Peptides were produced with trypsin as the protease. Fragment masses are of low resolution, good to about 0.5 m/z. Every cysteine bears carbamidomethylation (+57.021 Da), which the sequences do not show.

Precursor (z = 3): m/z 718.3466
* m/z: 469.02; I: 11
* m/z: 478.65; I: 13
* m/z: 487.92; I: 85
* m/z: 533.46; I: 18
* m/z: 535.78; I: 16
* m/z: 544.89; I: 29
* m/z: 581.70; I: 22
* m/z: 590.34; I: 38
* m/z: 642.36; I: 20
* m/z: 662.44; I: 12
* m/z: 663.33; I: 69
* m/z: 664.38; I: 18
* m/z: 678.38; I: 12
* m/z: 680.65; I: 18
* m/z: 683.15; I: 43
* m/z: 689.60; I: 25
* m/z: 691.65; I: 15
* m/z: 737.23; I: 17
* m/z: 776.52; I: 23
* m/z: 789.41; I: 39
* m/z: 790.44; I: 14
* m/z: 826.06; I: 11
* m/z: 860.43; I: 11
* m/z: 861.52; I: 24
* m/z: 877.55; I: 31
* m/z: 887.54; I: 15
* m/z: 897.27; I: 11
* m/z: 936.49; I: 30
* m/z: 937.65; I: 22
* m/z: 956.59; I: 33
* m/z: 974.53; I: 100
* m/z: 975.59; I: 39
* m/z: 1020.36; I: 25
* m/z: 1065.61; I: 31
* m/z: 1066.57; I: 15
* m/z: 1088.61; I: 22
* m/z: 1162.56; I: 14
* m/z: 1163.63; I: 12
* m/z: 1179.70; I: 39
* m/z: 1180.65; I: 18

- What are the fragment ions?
  663.33,y6
776.52,y7
877.55,y8
974.53,y9
487.92,y9²⁺
1088.61,y10
544.89,y10²⁺
683.15,y12²⁺
642.36,b6
789.41,b7
936.49,b8
469.02,b8²⁺
1065.61,b9
533.46,b9²⁺
1179.70,b10
590.34,b10²⁺
689.60,b12²⁺
826.06,b14²⁺
861.52,b15²⁺
897.27,b16²⁺
860.43,y8-NH3
535.78,y10-H2O²⁺
1162.56,b10-NH3
664.38,y6+i
790.44,b7+i
937.65,b8+i
975.59,y9+i
1066.57,b9+i
1163.63,b10-NH3+i
1180.65,b10+i

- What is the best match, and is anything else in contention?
  AIRDGEFFENPTICAAVDK - 0.99

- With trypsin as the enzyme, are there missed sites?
  1; cleavage was missed after R3.